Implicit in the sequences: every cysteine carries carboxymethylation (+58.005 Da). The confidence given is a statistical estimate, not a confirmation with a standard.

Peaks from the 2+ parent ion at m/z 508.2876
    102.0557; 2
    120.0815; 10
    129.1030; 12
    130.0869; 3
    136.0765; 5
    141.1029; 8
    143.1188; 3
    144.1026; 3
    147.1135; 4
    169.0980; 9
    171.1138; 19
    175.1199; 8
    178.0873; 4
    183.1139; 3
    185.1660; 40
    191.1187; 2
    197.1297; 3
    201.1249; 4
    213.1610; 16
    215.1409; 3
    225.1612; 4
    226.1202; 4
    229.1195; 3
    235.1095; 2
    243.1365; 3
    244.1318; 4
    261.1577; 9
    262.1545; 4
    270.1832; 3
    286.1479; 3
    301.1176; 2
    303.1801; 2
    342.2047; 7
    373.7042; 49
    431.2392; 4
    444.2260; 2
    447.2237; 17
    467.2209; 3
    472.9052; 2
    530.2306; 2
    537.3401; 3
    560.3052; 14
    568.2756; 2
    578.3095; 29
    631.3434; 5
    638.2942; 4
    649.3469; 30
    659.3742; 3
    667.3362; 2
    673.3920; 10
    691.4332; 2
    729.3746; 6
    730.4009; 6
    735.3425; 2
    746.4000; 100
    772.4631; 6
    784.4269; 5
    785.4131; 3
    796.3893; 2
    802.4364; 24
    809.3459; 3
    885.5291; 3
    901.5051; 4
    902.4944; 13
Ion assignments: 175.1199 = y1; 303.1801 = y2; 431.2392 = y3; 578.3095 = y4; 649.3469 = y5; 746.4000 = y6; 373.7042 = y6^2; 902.4944 = y8; 171.1138 = b2; 270.1832 = b3; 729.3746 = y6-NH3; 143.1188 = a2; 141.1029 = int PA-CO; 169.0980 = int PA; 197.1297 = int VP; 444.2260 = int PAFQ; 120.0815 = Imm-F
Candidate sequences:
- IGVPAFQQR, 99%
Elemental formula: C46H74N14O12; Theoretical neutral mass: 1014.5611 Da; Precursor error: -0.4 ppm; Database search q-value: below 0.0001

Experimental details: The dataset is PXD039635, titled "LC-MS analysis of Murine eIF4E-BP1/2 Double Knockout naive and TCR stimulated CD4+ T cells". The sample analysed here came from Mus musculus. Conditions of this sample: material: CD4+ T cells. Proteins were cut into peptides with trypsin. MS used: Orbitrap Fusion.